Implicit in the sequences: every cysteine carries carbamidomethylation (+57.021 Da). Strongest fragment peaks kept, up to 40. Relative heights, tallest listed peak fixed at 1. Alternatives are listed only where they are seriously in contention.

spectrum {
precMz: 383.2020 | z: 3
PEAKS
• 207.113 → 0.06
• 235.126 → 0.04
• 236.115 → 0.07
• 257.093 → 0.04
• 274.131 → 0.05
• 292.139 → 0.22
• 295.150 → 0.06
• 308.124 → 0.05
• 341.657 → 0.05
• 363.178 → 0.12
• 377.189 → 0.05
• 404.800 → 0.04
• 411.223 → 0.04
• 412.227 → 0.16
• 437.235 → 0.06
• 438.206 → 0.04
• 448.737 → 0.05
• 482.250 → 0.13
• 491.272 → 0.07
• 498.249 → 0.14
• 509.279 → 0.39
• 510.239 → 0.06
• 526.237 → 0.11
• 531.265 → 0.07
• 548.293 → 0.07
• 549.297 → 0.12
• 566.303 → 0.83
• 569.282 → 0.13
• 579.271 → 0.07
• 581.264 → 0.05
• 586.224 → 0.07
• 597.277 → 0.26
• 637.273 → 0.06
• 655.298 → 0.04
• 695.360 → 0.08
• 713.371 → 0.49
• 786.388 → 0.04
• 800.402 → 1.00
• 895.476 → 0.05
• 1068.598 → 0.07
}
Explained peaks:
a2: 207.113
internal GPH: 292.139
internal GPHA: 363.178
y4: 412.227
y9-NH3 2+: 448.737
y5: 509.279
y6: 566.303
y7: 713.371
y8: 800.402
y9-H2O: 895.476
Sequence: AYISFGPHAGK (0.99)
Modified residues: none; Precursor mass error: +1.7 ppm; Cleavages seen: 5 of 10; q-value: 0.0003; Precursor neutral mass: 1146.584 Da

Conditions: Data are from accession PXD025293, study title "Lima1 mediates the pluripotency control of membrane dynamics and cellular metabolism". Source species: Mus musculus. The study examines the role of Lima1 in mouse embryos and pluripotent stem cells, including its control by the naive pluripotency circuit and its function in membrane blebbing and mitochondrial energetics. This proteomics dataset identifies potential Lima1 interactors by proximity-dependent biotinylation followed by enrichment of biotinylated peptides. Conditions of this sample: treatment: proximity-dependent biotinylation of Lima1 interactors; extract: anti-biotin antibody enrichment of biotinylated peptides. Protein cleavage by trypsin. Acquisition instrument: timsTOF Pro. Charge deconvolution was applied to those fragments whose charge was readable.